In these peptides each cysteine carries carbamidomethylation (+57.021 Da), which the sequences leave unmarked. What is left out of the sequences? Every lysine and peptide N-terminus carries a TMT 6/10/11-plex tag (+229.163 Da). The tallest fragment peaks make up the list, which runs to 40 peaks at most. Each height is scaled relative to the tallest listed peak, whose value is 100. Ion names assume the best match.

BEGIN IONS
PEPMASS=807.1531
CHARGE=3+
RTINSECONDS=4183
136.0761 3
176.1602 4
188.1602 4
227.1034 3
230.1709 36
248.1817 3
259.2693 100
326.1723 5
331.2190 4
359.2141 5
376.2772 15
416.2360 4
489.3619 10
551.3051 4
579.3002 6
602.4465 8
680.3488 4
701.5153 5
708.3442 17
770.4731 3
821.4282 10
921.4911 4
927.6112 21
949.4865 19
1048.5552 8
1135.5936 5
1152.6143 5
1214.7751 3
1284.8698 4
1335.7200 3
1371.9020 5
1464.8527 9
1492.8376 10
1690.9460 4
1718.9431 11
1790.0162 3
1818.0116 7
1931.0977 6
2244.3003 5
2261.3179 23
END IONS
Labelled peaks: 376.2772 y1, 489.3619 y2, 602.4465 y3, 701.5153 y4, 927.6112 y6, 1284.8698 y7, 1371.9020 y8, 359.2141 b1, 416.2360 b2, 579.3002 b3, 708.3442 b4, 821.4282 b5, 949.4865 b6, 1048.5552 b7, 1135.5936 b8, 1492.8376 b9, 1718.9431 b11, 1818.0116 b12, 1931.0977 b13, 331.2190 a1, 551.3051 a3, 680.3488 a4, 921.4911 a6, 1464.8527 a9, 1690.9460 a11, 1790.0162 a12, 227.1034 internal PE, 326.1723 internal PEV, 136.0761 imm. Y, 230.1709 cleaved tag
Rank 1: EGYELQVSKPEVIIK
Confidence: very strong, 99%
PTMs: only the fixed ones; Molecular formula: C103[13C]12H190N21[15N]3O31; Calculated mass: 2418.4342 Da; Matched intensity: 62%; Cleavages seen: 13 of 14; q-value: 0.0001; Protein: Large ribosomal subunit assembly factor BipA (bipA, O07631); Protein positions: 378-392; Taxon: Bacillus subtilis; Neutral mass: 2418.437 Da; Residues whose order the peaks leave open: P10-E11

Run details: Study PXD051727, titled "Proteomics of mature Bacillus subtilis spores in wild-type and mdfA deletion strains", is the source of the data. Species: Bacillus subtilis PY79. Experimental condition: strain: PY79; material: mature spores; extract: high pH reversed-phase peptide fraction; fraction: 4. Enzymatic digestion was performed using trypsin. Acquisition was done on Orbitrap Fusion.